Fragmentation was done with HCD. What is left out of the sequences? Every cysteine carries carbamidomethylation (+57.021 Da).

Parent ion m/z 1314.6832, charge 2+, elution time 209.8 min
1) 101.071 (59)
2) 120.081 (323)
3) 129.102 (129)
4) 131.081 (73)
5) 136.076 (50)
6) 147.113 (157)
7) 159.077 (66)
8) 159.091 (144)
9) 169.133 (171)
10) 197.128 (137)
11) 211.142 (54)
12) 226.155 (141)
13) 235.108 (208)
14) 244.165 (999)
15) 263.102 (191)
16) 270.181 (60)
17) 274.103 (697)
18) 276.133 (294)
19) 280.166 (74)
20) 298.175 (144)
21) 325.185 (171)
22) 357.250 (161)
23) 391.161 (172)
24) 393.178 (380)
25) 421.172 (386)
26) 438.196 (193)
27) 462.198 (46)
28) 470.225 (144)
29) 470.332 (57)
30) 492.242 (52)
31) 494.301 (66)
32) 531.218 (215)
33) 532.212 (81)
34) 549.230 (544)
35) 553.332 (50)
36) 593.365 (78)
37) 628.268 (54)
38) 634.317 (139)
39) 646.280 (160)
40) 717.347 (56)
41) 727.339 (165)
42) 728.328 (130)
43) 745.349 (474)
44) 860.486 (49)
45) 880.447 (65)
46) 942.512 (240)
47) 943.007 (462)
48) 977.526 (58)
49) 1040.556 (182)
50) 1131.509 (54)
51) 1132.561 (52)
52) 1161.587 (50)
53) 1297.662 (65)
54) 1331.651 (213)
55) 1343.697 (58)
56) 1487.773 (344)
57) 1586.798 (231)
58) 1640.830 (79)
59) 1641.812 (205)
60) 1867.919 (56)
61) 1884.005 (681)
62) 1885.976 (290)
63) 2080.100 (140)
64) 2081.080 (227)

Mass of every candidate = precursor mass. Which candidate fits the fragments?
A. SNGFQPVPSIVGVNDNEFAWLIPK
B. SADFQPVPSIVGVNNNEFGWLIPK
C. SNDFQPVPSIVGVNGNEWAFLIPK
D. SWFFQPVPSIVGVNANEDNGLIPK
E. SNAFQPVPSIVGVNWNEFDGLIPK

The answer is SADFQPVPSIVGVNNNEFGWLIPK, option B. b and y ions with a match: 4 for A, 18 for B, 4 for C, 4 for D and 6 for E.

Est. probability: 99%
Ion assignments:
m/z 147.113: y1
m/z 244.165: y2
m/z 357.250: y3
m/z 470.332: y4
m/z 860.486: y7
m/z 1331.651: y11
m/z 1487.773: y13
m/z 1884.005: y17
m/z 942.512: y17^2
m/z 2080.100: y19
m/z 1040.556: y19^2
m/z 159.077: b2
m/z 274.103: b3
m/z 421.172: b4
m/z 549.230: b5
m/z 646.280: b6
m/z 745.349: b7
m/z 1297.662: b13
m/z 129.102: y1-18
m/z 226.155: y2-18
m/z 531.218: b5-18
m/z 532.212: b5-17
m/z 628.268: b6-18
m/z 727.339: b7-18
m/z 728.328: b7-17
m/z 131.081: a2
m/z 393.178: a4
m/z 169.133: internal-PV-28
m/z 197.128: internal-PV
m/z 211.142: internal-IP
m/z 235.108: internal-DF-28
m/z 263.102: internal-DF
m/z 270.181: internal-IVG
m/z 276.133: internal-FQ
m/z 280.166: internal-PSI-18
m/z 298.175: internal-PSI
m/z 325.185: internal-QPV
m/z 391.161: internal-DFQ
m/z 462.198: internal-ADFQ
m/z 494.301: internal-PVPSI
m/z 553.332: internal-PSIVGV
m/z 593.365: internal-PVPSIV
m/z 101.071: immonium Q
m/z 120.081: immonium F
m/z 159.091: immonium W
m/z 943.007: y17^2+i